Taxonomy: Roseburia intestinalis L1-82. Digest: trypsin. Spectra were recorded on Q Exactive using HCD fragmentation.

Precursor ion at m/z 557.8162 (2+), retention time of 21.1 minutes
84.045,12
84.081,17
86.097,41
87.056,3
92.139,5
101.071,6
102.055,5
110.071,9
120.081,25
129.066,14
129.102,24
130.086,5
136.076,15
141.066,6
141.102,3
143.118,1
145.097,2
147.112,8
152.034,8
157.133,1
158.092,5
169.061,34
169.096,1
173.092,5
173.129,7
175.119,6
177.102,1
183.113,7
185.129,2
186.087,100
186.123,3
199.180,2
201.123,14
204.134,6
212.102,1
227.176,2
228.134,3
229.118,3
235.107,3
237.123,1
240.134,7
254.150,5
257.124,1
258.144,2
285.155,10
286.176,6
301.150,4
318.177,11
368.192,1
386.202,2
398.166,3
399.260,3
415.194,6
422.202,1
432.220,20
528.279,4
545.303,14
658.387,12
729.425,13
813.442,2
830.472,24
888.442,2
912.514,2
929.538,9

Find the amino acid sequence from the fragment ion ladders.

The 2+ precursor at m/z 557.8162 corresponds to a neutral mass of 1113.618 Da.

y ladder (C-terminus first), start = water + proton (19.018):
y1 147.112: +128.094 = K
y2 204.134: +57.022 = G
y3 318.177: +114.043 = N
y4 432.220: +114.043 = N
y5 545.303: +113.083 = L/I
y6 658.387: +113.084 = L/I
y7 729.425: +71.038 = A
y8 830.472: +101.047 = T
y9 929.538: +99.066 = V
The gap from the last y ion to the whole peptide (MH+) is 185.09, which corresponds to a gap consistent with A + N, or G + Q

b series read N-terminus first; origin at a proton (1.007):
b2 186.087: +185.080 = a gap consistent with A + N, or G + Q
b3 285.155: +99.068 = V
b4 386.202: +101.047 = T

From these steps alone: [gap 185.080]VTALLNNGK. Leu and Ile weigh the same, so both are written L.

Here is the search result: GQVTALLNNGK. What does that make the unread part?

GQ accounts for the 185.080 gap (calc. 185.080).
Whole peptide: calculated 1113.614 Da, measured 1113.618.

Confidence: 99%
Explained peaks: y(1) (147.11) | y(2) (204.13) | y(3) (318.18) | y(4) (432.22) | y(5) (545.30) | y(6) (658.39) | y(7) (729.43) | y(8) (830.47) | y(9) (929.54) | b(2) (186.09) | b(3) (285.16) | b(4) (386.20) | y(1)-H2O (129.10) | y(1)-NH3 (130.09) | y(2)-H2O (186.12) | y(3)-NH3 (301.15) | y(4)-NH3 (415.19) | y(5)-NH3 (528.28) | y(8)-NH3 (813.44) | y(9)-NH3 (912.51) | b(2)-NH3 (169.06) | b(4)-H2O (368.19) | a(2) (158.09) | int. TA-CO (145.10) | int. AL-CO (157.13) | int. TA (173.09) | int. VT-CO (173.13) | int. VT-H2O (183.11) | int. AL (185.13) | int. LL-CO (199.18) | int. VT (201.12) | int. LL (227.18) | int. QV (228.13) | int. TAL (286.18) | int. TALL (399.26) | imm. Q-NH3 (84.05) | imm. K-NH3 (84.08) | imm. L/I (86.10) | imm. N (87.06) | imm. Q (101.07)